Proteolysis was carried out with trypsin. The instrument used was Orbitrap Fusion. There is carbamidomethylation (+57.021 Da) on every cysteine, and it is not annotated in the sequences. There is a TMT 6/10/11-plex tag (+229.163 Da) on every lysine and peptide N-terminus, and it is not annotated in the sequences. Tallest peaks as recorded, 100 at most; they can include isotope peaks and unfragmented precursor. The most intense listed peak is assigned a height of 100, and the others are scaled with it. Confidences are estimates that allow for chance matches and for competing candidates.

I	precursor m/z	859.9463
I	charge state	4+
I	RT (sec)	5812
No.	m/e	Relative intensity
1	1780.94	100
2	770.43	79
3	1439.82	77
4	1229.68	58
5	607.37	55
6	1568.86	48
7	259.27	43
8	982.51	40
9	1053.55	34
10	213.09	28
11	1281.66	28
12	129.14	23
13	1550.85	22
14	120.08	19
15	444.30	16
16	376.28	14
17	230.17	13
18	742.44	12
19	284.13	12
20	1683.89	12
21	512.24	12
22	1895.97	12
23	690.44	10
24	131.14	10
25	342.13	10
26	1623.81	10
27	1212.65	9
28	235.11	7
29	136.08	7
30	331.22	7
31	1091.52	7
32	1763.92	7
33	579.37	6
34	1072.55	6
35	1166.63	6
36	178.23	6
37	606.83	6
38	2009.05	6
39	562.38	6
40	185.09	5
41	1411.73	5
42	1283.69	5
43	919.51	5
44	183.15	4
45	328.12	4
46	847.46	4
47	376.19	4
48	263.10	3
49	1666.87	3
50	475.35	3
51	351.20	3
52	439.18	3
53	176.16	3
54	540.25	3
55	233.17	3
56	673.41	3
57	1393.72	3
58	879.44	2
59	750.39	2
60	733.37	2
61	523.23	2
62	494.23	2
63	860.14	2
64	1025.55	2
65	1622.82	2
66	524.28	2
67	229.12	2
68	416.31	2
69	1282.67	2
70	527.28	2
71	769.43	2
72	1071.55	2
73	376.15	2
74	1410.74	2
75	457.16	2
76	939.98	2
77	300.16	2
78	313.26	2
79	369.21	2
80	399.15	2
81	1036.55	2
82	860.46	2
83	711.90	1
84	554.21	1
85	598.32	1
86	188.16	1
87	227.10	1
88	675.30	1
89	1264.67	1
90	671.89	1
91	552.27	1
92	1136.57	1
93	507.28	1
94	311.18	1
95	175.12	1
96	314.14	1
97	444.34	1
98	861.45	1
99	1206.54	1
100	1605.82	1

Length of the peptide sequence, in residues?
Residue count: 26.

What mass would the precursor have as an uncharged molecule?
The neutral mass is 3435.756 Da, from (m/z − 1.00728) × 4.

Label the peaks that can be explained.
120.08 -> imm(F) | 129.14 -> tag reporter | 131.14 -> tag reporter | 136.08 -> imm(Y) | 185.09 -> int PD-CO | 213.09 -> int PD | 227.10 -> int EP | 229.12 -> int ID | 230.17 -> tag ion | 235.11 -> int DF-CO | 263.10 -> int DF | 284.13 -> int PDA | 300.16 -> int DAI | 311.18 -> int PGR | 328.12 -> int DPD | 331.22 -> b1+ | 342.13 -> int PDE | 376.15 -> int YPD | 376.19 -> int IDF | 376.28 -> y1+ | 416.31 -> a2+ | 439.18 -> int PDEP | 444.30 -> b2+ | 457.16 -> int DPDE | 475.35 -> y2+ | 512.24 -> int PDAID | 540.25 -> int PGRND | 552.27 -> int PDEPI | 562.38 -> y3+ | 579.37 -> a3+ | 606.83 -> y9-NH3++ | 607.37 -> b3+ | 671.89 -> y10++ | 673.41 -> y4-NH3+ | 690.44 -> y4+ | 711.90 -> y11-NH3++ | 742.44 -> a4+ | 770.43 -> b4+ | 919.51 -> y6+ | 939.98 -> y15-NH3++ | 982.51 -> b6+ | 1025.55 -> a7+ | 1053.55 -> b7+ | 1166.63 -> b8+ | 1212.65 -> y9-NH3+ | 1229.68 -> y9+ | 1281.66 -> b9+ | 1282.67 -> b9+ isotope | 1439.82 -> y11+ | 1550.85 -> y12-H2O+ | 1568.86 -> y12+ | 1666.87 -> y13-NH3+ | 1683.89 -> y13+ | 1763.92 -> y14-NH3+ | 1780.94 -> y14+ | 1895.97 -> y15+ | 2009.05 -> y16+

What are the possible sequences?
TLYYPDAIDFLDPDEPIPGRNDQSVK, firm